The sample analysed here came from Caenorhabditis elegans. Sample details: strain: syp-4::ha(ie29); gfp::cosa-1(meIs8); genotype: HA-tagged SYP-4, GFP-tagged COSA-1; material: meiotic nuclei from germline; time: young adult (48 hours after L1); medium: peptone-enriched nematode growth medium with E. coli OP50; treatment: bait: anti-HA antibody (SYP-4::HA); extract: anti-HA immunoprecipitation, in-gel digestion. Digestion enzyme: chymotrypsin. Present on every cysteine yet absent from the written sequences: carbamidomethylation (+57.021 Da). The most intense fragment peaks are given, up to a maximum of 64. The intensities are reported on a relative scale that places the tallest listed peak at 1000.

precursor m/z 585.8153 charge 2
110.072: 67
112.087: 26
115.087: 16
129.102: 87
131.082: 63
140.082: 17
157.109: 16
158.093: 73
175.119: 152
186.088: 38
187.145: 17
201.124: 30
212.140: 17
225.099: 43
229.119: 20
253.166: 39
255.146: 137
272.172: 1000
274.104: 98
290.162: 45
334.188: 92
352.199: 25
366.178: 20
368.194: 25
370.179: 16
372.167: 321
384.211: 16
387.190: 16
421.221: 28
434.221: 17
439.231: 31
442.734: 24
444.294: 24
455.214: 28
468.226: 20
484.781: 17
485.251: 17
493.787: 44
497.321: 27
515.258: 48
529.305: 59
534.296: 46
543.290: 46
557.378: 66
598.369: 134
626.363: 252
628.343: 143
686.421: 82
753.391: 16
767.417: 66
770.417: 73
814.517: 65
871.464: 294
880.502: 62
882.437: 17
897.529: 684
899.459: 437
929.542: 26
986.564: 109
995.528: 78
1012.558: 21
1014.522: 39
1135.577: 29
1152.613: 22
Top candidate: SADLRLNEPR, almost certain
Modifications: none | Molecular formula: C48H83N17O17 | Intensity explained: 64% | Bond coverage: 8 of 9 | Protein match: Electron transfer flavoprotein subunit beta (etfb-1, Q9TXI4) | Location: 180-189 | Species: Caenorhabditis elegans | Measured neutral mass: 1169.616 Da
Peak assignments: {"imm(R-NH3)": 112.087, "a2": 131.082, "y1-H2O": 157.109, "y1-NH3": 158.093, "y1": 175.119, "DL-CO internal": 201.124, "DL internal": 229.119, "y2-NH3": 255.146, "y2": 272.172, "b3": 274.104, "y6-NH3++": 384.211, "b4": 387.190, "LRLN internal": 497.321, "y4": 515.258, "b5": 543.290, "y5": 628.343, "b7-NH3": 753.391, "y6-NH3": 767.417, "b7": 770.417, "a8": 871.464, "y7-NH3": 880.502, "b8-NH3": 882.437, "y7": 897.529, "b8": 899.459, "y8-NH3": 995.528, "y8": 1012.558}